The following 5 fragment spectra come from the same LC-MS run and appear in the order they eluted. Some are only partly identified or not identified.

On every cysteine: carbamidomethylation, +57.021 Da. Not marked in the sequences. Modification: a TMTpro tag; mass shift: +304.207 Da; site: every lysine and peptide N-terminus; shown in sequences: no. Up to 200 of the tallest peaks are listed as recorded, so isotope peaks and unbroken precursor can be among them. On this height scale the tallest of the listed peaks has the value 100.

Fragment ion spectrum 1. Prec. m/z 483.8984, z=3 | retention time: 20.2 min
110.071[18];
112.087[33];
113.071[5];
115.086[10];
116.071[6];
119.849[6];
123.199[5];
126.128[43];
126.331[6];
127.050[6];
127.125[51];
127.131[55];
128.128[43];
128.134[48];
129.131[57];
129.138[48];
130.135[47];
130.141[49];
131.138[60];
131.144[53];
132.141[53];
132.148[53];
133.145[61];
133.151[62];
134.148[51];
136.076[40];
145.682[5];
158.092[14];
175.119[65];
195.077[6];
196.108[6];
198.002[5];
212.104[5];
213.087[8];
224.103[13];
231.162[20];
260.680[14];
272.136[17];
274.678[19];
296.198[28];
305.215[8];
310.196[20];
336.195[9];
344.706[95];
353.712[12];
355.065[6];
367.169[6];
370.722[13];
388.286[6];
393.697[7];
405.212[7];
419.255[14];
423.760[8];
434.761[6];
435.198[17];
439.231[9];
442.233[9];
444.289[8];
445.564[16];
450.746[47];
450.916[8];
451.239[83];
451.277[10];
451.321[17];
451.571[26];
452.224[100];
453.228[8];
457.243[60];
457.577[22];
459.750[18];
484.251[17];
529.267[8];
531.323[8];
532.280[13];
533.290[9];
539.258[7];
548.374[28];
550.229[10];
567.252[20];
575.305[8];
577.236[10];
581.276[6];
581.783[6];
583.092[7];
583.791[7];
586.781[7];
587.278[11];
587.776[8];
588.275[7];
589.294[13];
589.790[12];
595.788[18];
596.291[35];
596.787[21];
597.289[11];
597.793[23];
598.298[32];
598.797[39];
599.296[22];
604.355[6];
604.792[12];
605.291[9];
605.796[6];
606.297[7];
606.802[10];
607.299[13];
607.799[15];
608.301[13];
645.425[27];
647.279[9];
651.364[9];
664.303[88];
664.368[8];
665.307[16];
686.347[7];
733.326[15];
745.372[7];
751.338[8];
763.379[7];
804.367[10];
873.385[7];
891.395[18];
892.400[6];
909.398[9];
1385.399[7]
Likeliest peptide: RSAS(ph)PDYNR (near certain, 99%)
PTMs: phosphorylation on S4; Formula: C51[13C]7H94N17[15N]2O22P; Intensity explained: 64%; Order taken from the database: Y7-N8
Labelled peaks:
y(1) 175.119
y(3) 452.224
y(4) 567.252
y(5) 664.303
b(1)^2+ 231.162
b(2)^2+ 274.678
b(3)^2+ 310.196
b(4)^2+ 393.697
y(1)-NH3 158.092
y(2)-NH3 272.136
y(3)-NH3 435.198
y(4)-NH3 550.229
y(5)-NH3 647.279
y(6)-H3PO4 733.326
y(6)-H3PO4^2+ 367.169
y(7)-H3PO4 804.367
y(8)-H3PO4 891.395
b(2)-NH3 531.323
b(4)-H3PO4^2+ 344.706
b(6)-H3PO4^2+ 450.746
b(7)-H3PO4^2+ 532.280
b(8)-H3PO4^2+ 589.294
p-H3PO4^3+ 451.239
int(PD) 213.087
Imm-R-NH3 112.087
Imm-Y 136.076
cleaved tag 305.215
reporter ion 126.128
reporter ion 127.125
reporter ion 127.131
reporter ion 128.128
reporter ion 128.134
reporter ion 129.131
reporter ion 129.138
reporter ion 130.135
reporter ion 130.141
reporter ion 131.138
reporter ion 131.144
reporter ion 132.141
reporter ion 132.148
reporter ion 133.145
reporter ion 133.151
reporter ion 134.148
p-H3PO4^3+ M+1 451.571
y(3) M+1 453.228
y(5) M+1 665.307
y(8)-H3PO4 M+1 892.400

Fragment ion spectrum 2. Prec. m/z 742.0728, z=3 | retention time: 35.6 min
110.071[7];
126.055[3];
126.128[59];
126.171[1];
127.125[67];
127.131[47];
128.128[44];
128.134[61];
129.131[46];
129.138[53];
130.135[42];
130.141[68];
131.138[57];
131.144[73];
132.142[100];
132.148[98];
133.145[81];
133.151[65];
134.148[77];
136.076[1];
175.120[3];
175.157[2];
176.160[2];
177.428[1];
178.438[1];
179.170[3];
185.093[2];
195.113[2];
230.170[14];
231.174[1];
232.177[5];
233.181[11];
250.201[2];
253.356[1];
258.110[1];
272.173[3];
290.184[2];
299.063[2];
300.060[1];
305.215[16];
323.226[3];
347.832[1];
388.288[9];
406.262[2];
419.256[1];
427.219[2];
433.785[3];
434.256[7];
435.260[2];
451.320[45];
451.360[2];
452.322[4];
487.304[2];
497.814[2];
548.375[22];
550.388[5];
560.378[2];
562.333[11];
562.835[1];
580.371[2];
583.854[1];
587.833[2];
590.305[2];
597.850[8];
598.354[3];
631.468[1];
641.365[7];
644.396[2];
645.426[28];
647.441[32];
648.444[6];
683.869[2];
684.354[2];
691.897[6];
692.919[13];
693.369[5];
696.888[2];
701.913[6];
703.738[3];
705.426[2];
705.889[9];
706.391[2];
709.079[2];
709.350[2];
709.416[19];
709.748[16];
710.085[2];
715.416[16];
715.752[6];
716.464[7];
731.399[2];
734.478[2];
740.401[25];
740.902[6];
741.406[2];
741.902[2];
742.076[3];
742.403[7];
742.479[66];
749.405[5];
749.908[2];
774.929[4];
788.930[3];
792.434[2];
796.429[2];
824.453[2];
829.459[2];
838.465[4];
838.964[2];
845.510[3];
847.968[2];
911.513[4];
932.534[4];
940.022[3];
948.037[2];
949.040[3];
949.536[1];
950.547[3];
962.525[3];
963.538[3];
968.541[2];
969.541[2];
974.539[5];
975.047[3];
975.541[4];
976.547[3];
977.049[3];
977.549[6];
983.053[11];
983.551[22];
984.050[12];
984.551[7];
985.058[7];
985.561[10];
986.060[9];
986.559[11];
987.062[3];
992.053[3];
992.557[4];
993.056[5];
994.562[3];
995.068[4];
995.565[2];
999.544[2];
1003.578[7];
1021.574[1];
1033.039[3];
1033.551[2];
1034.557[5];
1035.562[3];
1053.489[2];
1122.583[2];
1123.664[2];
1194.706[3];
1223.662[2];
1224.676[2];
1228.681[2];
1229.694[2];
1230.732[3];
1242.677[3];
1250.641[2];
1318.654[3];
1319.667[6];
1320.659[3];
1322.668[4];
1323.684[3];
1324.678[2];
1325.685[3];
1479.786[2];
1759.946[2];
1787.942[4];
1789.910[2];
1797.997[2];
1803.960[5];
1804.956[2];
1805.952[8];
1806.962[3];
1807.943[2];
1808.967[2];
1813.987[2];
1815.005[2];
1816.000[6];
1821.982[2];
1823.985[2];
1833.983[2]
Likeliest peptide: EKQEASES(ph)PVK (near certain, 98%)
PTMs: phosphorylation on S8; Formula: C75[13C]21H162N17[15N]6O33P; Intensity explained: 69%; Order taken from the database: none
Labelled peaks:
y(1) 451.320
y(2) 550.388
y(3) 647.441
b(1) 434.256
b(2)^2+ 433.785
b(3)^2+ 497.814
b(4) 1123.664
b(4)^2+ 562.333
b(5) 1194.706
b(5)^2+ 597.850
b(6)^2+ 641.365
b(7)^2+ 705.889
y(4)-H3PO4 716.464
y(4)-H2O 796.429
y(5)-H3PO4 845.510
y(6)-H3PO4 932.534
y(7)-H3PO4 1003.578
b(7)-H2O^2+ 696.888
b(8)-H3PO4 1479.786
b(8)-H3PO4^2+ 740.401
b(9)-H3PO4^2+ 788.930
b(10)-H3PO4^2+ 838.465
a(1) 406.262
p-H3PO4^3+ 709.416
p^3+ 742.076
cleaved tag 305.215
reporter ion 126.128
reporter ion 127.125
reporter ion 127.131
reporter ion 128.128
reporter ion 128.134
reporter ion 129.131
reporter ion 129.138
reporter ion 130.135
reporter ion 130.141
reporter ion 131.138
reporter ion 131.144
reporter ion 132.142
reporter ion 132.148
reporter ion 133.145
reporter ion 133.151
reporter ion 134.148
b(1) M+1 435.260
y(1) M+1 452.322
b(4)^2+ M+1 562.835
b(5)^2+ M+1 598.354
y(3) M+1 648.444
b(7)^2+ M+1 706.391
p-H3PO4^3+ M+1 709.748
p-H3PO4^3+ M+2 710.085
b(8)-H3PO4^2+ M+1 740.902
b(8)-H3PO4^2+ M+2 741.406
b(8)-H3PO4^2+ M+3 741.902
b(10)-H3PO4^2+ M+1 838.964

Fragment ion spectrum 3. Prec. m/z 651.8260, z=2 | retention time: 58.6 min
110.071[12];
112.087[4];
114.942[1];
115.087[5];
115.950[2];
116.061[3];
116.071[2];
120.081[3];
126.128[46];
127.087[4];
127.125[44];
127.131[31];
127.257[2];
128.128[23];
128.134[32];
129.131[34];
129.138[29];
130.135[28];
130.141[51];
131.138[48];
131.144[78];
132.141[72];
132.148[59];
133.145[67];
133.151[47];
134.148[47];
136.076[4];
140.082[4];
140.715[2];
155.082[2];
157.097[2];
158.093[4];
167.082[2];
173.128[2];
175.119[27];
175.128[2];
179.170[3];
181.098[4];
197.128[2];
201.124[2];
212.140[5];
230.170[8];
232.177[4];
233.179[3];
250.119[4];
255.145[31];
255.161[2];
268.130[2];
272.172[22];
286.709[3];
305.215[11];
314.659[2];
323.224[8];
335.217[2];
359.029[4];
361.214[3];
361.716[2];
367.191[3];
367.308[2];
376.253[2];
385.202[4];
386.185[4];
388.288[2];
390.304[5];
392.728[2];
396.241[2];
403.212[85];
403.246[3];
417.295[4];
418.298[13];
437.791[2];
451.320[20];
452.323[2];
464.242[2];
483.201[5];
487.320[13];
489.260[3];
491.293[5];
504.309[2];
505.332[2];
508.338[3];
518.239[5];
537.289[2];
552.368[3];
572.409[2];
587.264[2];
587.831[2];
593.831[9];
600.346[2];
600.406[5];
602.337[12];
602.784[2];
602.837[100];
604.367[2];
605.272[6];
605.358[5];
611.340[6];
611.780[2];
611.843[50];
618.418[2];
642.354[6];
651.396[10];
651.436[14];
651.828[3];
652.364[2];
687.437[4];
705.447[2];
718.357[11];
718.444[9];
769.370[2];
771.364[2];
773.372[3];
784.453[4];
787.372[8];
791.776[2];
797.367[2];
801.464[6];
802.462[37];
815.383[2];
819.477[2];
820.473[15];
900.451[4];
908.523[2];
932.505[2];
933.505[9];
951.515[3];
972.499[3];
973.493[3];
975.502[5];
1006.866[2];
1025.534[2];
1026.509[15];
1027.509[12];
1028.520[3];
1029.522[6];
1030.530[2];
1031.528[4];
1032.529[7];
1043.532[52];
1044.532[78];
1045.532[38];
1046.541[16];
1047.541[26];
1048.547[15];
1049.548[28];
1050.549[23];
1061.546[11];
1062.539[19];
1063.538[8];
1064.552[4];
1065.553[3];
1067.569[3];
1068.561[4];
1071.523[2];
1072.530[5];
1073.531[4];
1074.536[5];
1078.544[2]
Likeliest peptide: IS(ph)LSDMPR (near certain, 99%)
PTMs: phosphorylation on S2; Formula: C46[13C]7H93N12[15N]2O19PS; Intensity explained: 59%; Order taken from the database: none
Labelled peaks:
y(1) 175.119
y(2) 272.172
y(3) 403.212
y(4) 518.239
y(5) 605.272
y(6) 718.357
b(1) 418.298
y(1)-NH3 158.093
y(2)-NH3 255.145
y(3)-H2O 385.202
y(3)-NH3 386.185
y(5)-H2O 587.264
y(7)-H3PO4 787.372
b(2)-H3PO4 487.320
b(3)-H3PO4 600.406
b(4)-H3PO4 687.437
b(5)-H3PO4 802.462
b(6)-H3PO4 933.505
a(1) 390.304
p-H3PO4^2+ 602.837
p^2+ 651.828
Imm-R-NH3 112.087
cleaved tag 305.215
reporter ion 126.128
reporter ion 127.125
reporter ion 127.131
reporter ion 128.128
reporter ion 128.134
reporter ion 129.131
reporter ion 129.138
reporter ion 130.135
reporter ion 130.141
reporter ion 131.138
reporter ion 131.144
reporter ion 132.141
reporter ion 132.148
reporter ion 133.145
reporter ion 133.151
reporter ion 134.148

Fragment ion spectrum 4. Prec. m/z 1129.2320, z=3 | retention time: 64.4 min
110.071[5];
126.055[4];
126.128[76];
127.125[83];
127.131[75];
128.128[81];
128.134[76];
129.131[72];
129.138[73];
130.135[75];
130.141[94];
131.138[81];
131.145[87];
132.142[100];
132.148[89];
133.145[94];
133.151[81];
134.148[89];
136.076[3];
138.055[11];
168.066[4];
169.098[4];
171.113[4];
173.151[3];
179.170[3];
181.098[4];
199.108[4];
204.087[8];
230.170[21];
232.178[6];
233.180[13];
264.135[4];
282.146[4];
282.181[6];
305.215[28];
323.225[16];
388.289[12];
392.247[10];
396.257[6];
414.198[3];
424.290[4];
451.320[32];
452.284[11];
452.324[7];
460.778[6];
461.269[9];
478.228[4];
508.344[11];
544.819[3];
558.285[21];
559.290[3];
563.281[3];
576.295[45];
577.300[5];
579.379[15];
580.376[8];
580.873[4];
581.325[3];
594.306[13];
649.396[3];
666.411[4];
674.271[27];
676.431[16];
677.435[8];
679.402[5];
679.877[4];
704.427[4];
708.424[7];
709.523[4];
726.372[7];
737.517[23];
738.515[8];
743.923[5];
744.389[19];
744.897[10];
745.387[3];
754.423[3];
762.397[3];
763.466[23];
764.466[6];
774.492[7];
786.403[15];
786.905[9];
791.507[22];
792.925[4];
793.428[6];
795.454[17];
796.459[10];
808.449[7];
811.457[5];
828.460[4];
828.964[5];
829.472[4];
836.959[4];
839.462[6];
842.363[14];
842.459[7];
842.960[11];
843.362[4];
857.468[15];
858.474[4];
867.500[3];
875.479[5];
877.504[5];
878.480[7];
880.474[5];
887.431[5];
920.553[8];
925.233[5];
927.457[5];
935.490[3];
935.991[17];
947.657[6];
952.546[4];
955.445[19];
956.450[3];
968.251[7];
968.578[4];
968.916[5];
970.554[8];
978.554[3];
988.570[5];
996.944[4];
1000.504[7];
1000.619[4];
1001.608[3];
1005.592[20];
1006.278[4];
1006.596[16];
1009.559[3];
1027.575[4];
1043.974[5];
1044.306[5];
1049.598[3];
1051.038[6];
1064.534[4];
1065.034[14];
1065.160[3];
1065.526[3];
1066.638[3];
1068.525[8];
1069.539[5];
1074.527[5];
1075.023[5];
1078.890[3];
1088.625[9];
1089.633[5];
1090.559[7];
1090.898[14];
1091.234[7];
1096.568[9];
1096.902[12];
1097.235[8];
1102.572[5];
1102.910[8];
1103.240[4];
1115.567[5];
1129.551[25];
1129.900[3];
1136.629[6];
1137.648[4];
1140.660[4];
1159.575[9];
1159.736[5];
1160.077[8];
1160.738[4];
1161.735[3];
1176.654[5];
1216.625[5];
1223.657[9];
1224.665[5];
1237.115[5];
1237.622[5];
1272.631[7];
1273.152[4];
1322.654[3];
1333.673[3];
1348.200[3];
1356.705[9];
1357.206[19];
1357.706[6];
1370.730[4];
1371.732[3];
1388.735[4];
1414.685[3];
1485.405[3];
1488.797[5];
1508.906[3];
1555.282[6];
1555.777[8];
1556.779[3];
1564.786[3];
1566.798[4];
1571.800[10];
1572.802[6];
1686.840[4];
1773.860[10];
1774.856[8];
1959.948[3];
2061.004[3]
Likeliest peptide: SS(ph)DPALIGLSTSVSDSNFSSEEPSRK (very likely, 95%)
PTMs: phosphorylation on S2; Formula: C128[13C]14H232N33[15N]4O55P; Intensity explained: 68%; Order taken from the database: S2-D3, P4-A5, G8-L9, S12-V13, S16-N17, P23-R25
Labelled peaks:
y(1) 451.320
y(4) 791.507
y(4)^2+ 396.257
y(5) 920.553
y(5)^2+ 460.778
y(6) 1049.598
y(7) 1136.629
y(8) 1223.657
y(9) 1370.730
y(11) 1571.800
y(11)^2+ 786.403
y(12) 1686.840
y(13) 1773.860
y(13)^2+ 887.431
y(15) 1959.948
y(16) 2061.004
y(17)^2+ 1074.527
y(19)^2+ 1159.575
y(23)^2+ 1356.705
b(1) 392.247
b(3) 674.271
b(5) 842.363
b(6) 955.445
b(7) 1068.525
y(23)-NH3^2+ 1348.200
b(2)-H3PO4 461.269
b(3)-H3PO4 576.295
b(5)-H3PO4 744.389
b(6)-H3PO4 857.468
b(7)-H3PO4 970.554
b(8)-H3PO4 1027.575
b(9)-H3PO4 1140.660
a(6) 927.457
p-H3PO4^3+ 1096.568
int(PAL) 282.181
int(PALIG) 452.284
cleaved tag 305.215
reporter ion 126.128
reporter ion 127.125
reporter ion 127.131
reporter ion 128.128
reporter ion 128.134
reporter ion 129.131
reporter ion 129.138
reporter ion 130.135
reporter ion 130.141
reporter ion 131.138
reporter ion 131.145
reporter ion 132.142
reporter ion 132.148
reporter ion 133.145
reporter ion 133.151
reporter ion 134.148
y(1) M+1 452.324
b(3)-H3PO4 M+1 577.300
b(5)-H3PO4 M+1 745.387
y(11)^2+ M+1 786.905
b(5) M+1 843.362
b(6)-H3PO4 M+1 858.474
b(6) M+1 956.450
y(17)^2+ M+1 1075.023
p-H3PO4^3+ M+1 1096.902
p-H3PO4^3+ M+2 1097.235
y(19)^2+ M+1 1160.077
y(8) M+1 1224.665
y(23)^2+ M+1 1357.206
y(23)^2+ M+2 1357.706
y(9) M+1 1371.732
y(11) M+1 1572.802
y(13) M+1 1774.856

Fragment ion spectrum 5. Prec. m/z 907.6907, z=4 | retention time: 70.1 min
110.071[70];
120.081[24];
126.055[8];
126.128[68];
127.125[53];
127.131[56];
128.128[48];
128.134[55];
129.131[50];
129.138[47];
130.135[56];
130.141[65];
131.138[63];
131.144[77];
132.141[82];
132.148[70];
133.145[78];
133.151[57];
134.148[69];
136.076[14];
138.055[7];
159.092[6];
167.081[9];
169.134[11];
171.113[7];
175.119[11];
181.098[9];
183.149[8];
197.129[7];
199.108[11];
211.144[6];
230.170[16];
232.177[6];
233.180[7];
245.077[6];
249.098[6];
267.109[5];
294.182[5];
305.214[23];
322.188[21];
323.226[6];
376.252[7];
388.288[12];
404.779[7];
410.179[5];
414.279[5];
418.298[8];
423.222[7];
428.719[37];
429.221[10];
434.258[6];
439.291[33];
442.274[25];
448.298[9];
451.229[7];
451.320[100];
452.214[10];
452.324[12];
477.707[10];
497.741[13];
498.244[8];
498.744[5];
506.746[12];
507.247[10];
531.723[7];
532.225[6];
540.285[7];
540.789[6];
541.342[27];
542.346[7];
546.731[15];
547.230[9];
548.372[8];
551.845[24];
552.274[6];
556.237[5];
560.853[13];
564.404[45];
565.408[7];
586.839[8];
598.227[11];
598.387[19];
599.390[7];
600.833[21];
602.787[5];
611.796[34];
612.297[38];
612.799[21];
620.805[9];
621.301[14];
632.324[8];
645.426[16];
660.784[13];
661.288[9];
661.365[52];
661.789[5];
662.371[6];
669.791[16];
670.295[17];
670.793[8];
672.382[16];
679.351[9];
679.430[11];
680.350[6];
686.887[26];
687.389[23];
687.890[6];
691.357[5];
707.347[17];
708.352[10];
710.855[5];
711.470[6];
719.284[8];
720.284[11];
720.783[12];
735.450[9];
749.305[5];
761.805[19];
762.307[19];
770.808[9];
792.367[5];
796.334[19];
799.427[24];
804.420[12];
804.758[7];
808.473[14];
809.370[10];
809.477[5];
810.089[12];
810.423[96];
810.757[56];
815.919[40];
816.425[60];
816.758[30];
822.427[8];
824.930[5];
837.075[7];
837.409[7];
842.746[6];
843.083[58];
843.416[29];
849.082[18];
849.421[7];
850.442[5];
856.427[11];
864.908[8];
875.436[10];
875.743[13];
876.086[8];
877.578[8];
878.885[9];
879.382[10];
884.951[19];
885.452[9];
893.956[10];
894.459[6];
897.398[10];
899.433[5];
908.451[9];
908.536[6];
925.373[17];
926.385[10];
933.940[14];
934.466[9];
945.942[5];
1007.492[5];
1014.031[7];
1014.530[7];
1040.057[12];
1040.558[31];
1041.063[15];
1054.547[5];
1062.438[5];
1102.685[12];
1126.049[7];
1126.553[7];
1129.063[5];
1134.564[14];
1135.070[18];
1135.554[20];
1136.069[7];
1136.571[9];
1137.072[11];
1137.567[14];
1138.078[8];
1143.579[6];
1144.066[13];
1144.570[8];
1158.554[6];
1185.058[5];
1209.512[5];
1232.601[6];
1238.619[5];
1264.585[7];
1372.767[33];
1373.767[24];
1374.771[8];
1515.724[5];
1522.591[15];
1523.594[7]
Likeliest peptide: HVMS(ph)DS(ph)SLDLPTVSGQHPPAADIEDLK (toss-up, 45%); else HVMS(ph)DSS(ph)LDLPTVSGQHPPAADIEDLK (toss-up, 45%)
Labelled peaks for the leading candidate:
y(1) 451.320
y(2) 564.404
y(3) 679.430
y(4) 808.473
y(10) 1372.767
y(10)^2+ 686.887
y(17)^2+ 1040.057
b(1) 442.274
b(2) 541.342
b(3) 672.382
b(5)^2+ 477.707
b(5)-H3PO4 856.427
b(5)-H3PO4^2+ 428.719
b(9)-H3PO4^2+ 669.791
a(1) 414.279
int(SGQH) 410.179
int(PPAAD) 452.214
Imm-H 110.071
cleaved tag 305.214
reporter ion 126.128
reporter ion 127.125
reporter ion 127.131
reporter ion 128.128
reporter ion 128.134
reporter ion 129.131
reporter ion 129.138
reporter ion 130.135
reporter ion 130.141
reporter ion 131.138
reporter ion 131.144
reporter ion 132.141
reporter ion 132.148
reporter ion 133.145
reporter ion 133.151
reporter ion 134.148
b(5)-H3PO4^2+ M+1 429.221
y(1) M+1 452.324
b(2) M+1 542.346
y(2) M+1 565.408
b(9)-H3PO4^2+ M+1 670.295
b(9)-H3PO4^2+ M+2 670.793
y(10)^2+ M+1 687.389
y(10)^2+ M+2 687.890
y(4) M+1 809.477
y(10) M+1 1373.767
y(10) M+2 1374.771

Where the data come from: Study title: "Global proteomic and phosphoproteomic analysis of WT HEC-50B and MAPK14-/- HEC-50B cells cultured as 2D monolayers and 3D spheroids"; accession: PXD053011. The sample originates from Homo sapiens. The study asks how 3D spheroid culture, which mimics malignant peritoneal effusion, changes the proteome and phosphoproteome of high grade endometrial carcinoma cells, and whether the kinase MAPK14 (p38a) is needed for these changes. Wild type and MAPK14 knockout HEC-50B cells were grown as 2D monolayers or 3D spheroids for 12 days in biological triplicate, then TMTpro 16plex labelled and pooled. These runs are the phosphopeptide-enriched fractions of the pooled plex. Sample conditions: strain: HEC-50B; material: cells; time: 12 days culture; extract: phosphopeptides (Fe-NTA enrichment); mixed conditions: wild type and MAPK14 knockout, 2D monolayer and 3D spheroid; fraction: 4. For digestion, trypsin was used. Spectra from Orbitrap Exploris 480, fragmentation method HCD.